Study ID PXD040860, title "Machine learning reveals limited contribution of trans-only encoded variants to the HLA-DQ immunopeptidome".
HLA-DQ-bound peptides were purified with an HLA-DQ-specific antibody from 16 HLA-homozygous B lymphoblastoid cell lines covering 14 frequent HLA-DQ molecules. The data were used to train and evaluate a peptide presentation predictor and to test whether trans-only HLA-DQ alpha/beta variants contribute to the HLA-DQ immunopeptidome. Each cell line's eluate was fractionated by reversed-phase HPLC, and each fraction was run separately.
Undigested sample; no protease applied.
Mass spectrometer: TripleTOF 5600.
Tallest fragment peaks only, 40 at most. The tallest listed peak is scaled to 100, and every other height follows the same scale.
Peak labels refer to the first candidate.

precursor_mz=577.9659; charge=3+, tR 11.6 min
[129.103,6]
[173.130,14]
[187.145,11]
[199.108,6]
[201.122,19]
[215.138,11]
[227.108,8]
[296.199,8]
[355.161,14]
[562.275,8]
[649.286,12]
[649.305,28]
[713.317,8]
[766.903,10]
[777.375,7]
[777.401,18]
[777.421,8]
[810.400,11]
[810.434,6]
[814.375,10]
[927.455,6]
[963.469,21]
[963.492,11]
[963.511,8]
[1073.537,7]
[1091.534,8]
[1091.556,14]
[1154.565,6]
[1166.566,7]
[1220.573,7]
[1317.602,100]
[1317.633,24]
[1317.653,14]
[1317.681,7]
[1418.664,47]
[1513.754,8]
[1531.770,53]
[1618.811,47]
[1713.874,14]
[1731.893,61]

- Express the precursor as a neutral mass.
  1730.876 Da, which is the difference m/z − 1.00728 multiplied by 3.

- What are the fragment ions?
  562.275 → y4
649.305 → y5 +S
777.401 → y6 +K
963.469 → y7 +W
1091.534 → y8 +Q
1220.573 → y9 +E
1317.633 → y10 +P
1418.664 → y11 +T
1531.770 → y12 +L
1618.811 → y13 +S
201.122 → b2 +LS
1073.537 → y8-H2O
1513.754 → y12-H2O
296.199 → b3-H2O
766.903 → b13-H2O 2+
173.130 → a2
1731.893 → p
187.145 → internal-LT-CO
199.108 → internal-TP
215.138 → internal-LT
355.161 → internal-PEQ

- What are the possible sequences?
  #1 LSLTPEQWKSHRSY	firm, 99%

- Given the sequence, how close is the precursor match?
  theoretical_mz=577.9653; error=+1.1 ppm.

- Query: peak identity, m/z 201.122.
  The ion observed at m/z 201.122 is b2. It represents the first 2 residues (LS), charge 1+.

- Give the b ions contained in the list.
  b2.

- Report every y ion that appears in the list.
  y4, y5, y6, y7, y8, y9, y10, y11, y12 and y13.